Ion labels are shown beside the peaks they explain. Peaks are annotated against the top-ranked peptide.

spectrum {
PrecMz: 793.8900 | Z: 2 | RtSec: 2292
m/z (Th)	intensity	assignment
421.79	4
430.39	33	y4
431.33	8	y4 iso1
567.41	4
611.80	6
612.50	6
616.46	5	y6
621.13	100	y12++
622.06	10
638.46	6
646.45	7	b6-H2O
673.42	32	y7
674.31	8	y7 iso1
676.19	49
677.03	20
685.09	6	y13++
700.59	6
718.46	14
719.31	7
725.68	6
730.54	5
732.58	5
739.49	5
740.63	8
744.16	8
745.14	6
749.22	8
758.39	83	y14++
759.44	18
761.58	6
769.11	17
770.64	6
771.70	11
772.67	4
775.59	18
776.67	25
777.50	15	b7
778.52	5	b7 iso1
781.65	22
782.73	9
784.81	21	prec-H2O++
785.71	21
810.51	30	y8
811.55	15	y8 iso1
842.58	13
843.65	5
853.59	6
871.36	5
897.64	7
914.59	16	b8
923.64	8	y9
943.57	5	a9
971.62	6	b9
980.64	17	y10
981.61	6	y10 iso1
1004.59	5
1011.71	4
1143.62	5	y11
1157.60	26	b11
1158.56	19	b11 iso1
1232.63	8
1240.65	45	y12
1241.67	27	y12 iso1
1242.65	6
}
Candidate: AFQPYGLHGGEPGTR - confident
Modified residues: none
Formula: C71H103N21O21
Cleavages seen: 10 of 14
Protein: 5-oxoprolinase (Oplah, Q8K010)
Location: 1200-1214
Order not fixed by the main ion series: G10-E11, P12-R15

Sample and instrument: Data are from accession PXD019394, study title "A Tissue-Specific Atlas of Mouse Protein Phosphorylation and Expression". Species: Mus musculus. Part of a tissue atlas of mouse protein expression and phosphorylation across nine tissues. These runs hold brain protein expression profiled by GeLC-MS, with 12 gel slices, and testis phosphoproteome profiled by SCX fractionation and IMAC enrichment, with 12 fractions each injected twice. Experimental condition: run type: fraction series; material: brain; extract: whole proteome, in-gel tryptic digest; fraction: 4. The protease here was trypsin. Fragmentation: CID; instrument: LTQ Orbitrap. Fragment tolerance: 0.5 m/z.